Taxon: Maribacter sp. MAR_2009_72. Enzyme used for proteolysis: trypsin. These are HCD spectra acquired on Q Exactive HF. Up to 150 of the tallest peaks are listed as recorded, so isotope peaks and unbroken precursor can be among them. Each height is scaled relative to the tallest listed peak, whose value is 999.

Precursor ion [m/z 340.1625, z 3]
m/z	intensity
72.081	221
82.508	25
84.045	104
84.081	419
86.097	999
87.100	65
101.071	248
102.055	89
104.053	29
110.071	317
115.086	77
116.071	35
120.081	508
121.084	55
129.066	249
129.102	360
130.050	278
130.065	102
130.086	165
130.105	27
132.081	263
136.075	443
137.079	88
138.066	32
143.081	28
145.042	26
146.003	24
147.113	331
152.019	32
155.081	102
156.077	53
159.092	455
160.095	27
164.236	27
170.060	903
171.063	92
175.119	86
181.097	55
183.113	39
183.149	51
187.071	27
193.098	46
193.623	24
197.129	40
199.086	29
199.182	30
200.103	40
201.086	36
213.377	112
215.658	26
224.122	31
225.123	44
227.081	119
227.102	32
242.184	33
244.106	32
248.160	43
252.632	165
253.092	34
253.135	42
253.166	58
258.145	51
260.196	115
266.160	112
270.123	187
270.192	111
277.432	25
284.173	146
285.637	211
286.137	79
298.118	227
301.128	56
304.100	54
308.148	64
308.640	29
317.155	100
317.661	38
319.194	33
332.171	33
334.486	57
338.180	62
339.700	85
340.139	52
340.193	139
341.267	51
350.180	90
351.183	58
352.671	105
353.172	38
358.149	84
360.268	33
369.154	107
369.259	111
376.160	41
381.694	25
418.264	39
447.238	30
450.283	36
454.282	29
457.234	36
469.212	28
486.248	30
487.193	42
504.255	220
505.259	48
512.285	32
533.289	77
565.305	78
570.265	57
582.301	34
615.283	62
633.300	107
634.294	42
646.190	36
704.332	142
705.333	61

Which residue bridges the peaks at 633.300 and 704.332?
The gap is 71.032, which matches alanine (A), residue mass 71.037.

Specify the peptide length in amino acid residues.
Length: 9 residues.

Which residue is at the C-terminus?
That is lysine (K).

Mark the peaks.
ion	m/z
immonium E-H2O	84.045
immonium K-NH3	84.081
immonium E	102.055
immonium H	110.071
y1-H2O	129.102
y1-NH3	130.086
immonium Y	136.075
immonium Y isotope	137.079
y1	147.113
immonium W	159.092
immonium W isotope	160.095
int(GAA)	200.103
y3^2	224.122
b2	244.106
y4^2	252.632
y4^2 isotope	253.135
y2-H2O	266.160
y2	284.173
y5-H2O^2	308.148
y5-NH3^2	308.640
y5^2	317.155
precursor-NH3^3	334.486
y6^2	352.671
y6^2 isotope	353.172
int(GYH)	358.149
y3	447.238
y4-H2O	486.248
int(EGYH)	487.193
y4	504.255
y4 isotope	505.259
y5-H2O	615.283
y5	633.300
y6	704.332
y6 isotope	705.333

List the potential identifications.
WGAAEGYHK, probability 0.99